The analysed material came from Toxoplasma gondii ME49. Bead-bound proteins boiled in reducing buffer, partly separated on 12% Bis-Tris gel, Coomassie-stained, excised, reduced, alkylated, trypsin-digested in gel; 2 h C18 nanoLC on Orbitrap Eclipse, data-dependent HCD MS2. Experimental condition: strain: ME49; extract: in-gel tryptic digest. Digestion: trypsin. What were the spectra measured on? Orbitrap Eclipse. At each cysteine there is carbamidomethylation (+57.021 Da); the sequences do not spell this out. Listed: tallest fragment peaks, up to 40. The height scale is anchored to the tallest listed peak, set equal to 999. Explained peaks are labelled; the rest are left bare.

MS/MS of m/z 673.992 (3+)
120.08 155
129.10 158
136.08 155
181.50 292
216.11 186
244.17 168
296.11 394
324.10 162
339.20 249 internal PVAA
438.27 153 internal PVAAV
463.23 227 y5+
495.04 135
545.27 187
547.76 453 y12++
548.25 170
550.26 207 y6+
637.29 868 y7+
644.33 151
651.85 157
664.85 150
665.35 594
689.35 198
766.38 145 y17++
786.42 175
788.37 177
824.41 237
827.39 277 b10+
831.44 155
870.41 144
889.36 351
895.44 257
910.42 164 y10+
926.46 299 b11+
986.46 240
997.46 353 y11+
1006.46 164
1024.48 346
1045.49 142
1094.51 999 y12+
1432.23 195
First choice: GGSASEPVAAVPSSSVSSGGSSR, probability 90%
PTMs: none
Formula: C80H134N26O35
Monoisotopic mass: 2018.9505 Da
Backbone bonds with an ion: 8 of 22
Protein: Uncharacterized protein (TGME49_232800, S8EZP4)
Location: 338-360
Species: Toxoplasma gondii